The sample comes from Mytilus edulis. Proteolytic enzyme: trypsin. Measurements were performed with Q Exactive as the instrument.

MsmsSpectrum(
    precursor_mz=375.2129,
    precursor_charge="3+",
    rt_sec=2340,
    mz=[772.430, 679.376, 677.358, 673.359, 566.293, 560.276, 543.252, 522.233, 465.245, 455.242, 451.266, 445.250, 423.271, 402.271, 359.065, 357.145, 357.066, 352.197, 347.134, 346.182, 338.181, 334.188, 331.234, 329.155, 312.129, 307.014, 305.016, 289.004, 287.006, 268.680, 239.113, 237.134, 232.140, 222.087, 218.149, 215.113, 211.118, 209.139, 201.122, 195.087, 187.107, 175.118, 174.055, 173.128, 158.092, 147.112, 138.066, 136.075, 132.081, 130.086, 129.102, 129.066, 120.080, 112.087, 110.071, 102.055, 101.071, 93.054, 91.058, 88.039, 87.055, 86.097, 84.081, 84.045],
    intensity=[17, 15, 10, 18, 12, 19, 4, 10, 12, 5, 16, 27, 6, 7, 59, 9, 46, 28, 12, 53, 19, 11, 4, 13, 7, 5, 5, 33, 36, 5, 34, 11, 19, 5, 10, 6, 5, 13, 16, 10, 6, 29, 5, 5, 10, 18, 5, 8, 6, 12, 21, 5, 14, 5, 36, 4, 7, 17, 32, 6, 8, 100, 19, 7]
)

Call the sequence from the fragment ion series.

Precursor (3+) at m/z 375.2129: neutral mass 1122.617 Da.

The y ions, taken from the C-terminus, build up from water plus a proton (19.018):
y1 175.118: +156.100 = R
y2 232.140: +57.022 = G
y3 346.182: +114.042 = N
y4 445.250: +99.068 = V
y5 560.276: +115.026 = D
y6 673.359: +113.083 = L/I
y7 772.430: +99.071 = V
Subtracting the last y ion from MH+: 351.19 = a gap that this step does not resolve

The b ions, taken from the N-terminus, build up from a proton (1.007):
b(n) 352.197: +351.190 = a gap that this step does not resolve
b(n) 451.266: +99.069 = V
b(n) 679.376: +228.110 = a gap that could be D + L/I, or E + V, or M + P

The steps fix <gap 351.190>VLDVNGR, where a mass stands for residues that they leave open. Any L could be I.

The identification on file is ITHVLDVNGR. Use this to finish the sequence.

- ITH: calculated 351.191, observed 351.190
The peptide's calculated mass is 1122.615 Da.

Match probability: 99%
Annotation: 86.097 imm L/I | 346.182 y3 | 110.071 imm H | 239.113 internal TH | 175.118 y1 | 352.197 b3 | 445.250 y4 | 338.181 internal THV | 232.140 y2 | 560.276 y5 | 673.359 y6 | 772.430 y7 | 451.266 b4 | 679.376 b6 | 329.155 y3-NH3 | 209.139 internal HV-CO | 465.245 internal HVLD | 237.134 internal HV | 334.188 b3-H2O | 158.092 y1-NH3 | 87.055 imm N | 88.039 imm D | 423.271 a4 | 215.113 y2-NH3 | 112.087 imm R-NH3 | 455.242 y8++ | 211.118 internal TH-CO | 543.252 y5-NH3